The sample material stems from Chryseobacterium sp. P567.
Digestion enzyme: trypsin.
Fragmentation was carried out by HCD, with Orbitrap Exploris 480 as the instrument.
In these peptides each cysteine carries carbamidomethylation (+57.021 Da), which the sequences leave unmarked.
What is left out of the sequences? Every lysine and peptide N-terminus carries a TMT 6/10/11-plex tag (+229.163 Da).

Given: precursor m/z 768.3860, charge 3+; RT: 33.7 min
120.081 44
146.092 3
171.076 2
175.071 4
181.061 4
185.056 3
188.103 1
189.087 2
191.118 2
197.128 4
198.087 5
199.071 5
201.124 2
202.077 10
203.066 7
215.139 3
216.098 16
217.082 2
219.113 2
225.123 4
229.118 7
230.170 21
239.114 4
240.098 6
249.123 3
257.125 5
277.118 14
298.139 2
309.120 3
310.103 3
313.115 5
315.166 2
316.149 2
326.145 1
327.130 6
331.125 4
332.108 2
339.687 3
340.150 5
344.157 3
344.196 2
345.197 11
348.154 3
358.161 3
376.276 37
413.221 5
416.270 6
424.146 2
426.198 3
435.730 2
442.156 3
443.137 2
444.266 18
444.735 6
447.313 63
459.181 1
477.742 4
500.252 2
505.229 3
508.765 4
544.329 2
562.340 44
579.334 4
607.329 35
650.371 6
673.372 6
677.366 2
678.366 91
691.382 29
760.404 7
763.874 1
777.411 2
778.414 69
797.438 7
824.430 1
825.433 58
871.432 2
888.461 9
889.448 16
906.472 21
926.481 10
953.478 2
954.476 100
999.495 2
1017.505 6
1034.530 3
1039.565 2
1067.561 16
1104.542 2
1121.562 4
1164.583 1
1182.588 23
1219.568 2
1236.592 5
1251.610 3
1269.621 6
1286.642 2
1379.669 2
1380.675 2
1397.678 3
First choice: DVYAFEIDSQQSEDAK 0.99
Precursor error: -0.4 ppm
Intensity explained: 91%
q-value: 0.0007
Precursor neutral mass: 2302.136 Da
Fragment ions: 954.476 (b6), 678.366 (b4), 778.414 (y5), 447.313 (y2), 825.433 (b5), 562.340 (y3), 120.081 (immonium F), 376.276 (y1), 607.329 (b3), 691.382 (y4), 1182.588 (b8), 906.472 (y6), 230.170 (cleaved tag), 444.266 (b2), 1067.561 (b7), 889.448 (y6-NH3), 216.098 (internal-SQ), 277.118 (internal-FE), 345.197 (b1), 926.481 (a6), 888.461 (y6-H2O), 229.118 (internal-ID), 760.404 (y5-H2O), 203.066 (internal-DS), 797.438 (a5), 650.371 (a4), 416.270 (a2), 444.735 (y6-H2O^2), 1269.621 (b9), 1017.505 (y7-NH3), 673.372 (y4-H2O), 199.071 (internal-SE-H2O), 313.115 (internal-DSQ-H2O), 1236.592 (y9), 257.125 (internal-QQ), 340.150 (internal-EID-H2O), 198.087 (internal-SQ-H2O), 579.334 (a3), 175.071 (internal-DS-CO), 1121.562 (y8), 331.125 (internal-DSQ), 508.765 (y7-H2O^2), 1251.610 (b9-H2O), 249.123 (internal-FE-CO), 348.154 (internal-AFE), 344.157 (internal-SQQ), 1397.678 (b10), 185.056 (internal-DS-H2O), 358.161 (internal-EID), 505.229 (internal-FEID), 1034.530 (y7), 1219.568 (y9-NH3), 217.082 (internal-SE), 219.113 (internal-AF), 298.139 (internal-IDS-H2O), 1039.565 (a7), 544.329 (y3-H2O), 201.124 (internal-ID-CO), 1104.542 (y8-NH3), 1380.675 (b10-H2O+i), 191.118 (internal-AF-CO), 189.087 (internal-SE-CO), 316.149 (internal-IDS), 332.108 (internal-SED), 1379.669 (b10-H2O), 326.145 (internal-SQQ-H2O), 1164.583 (b8-H2O), 188.103 (internal-SQ-CO), 459.181 (internal-DSQQ)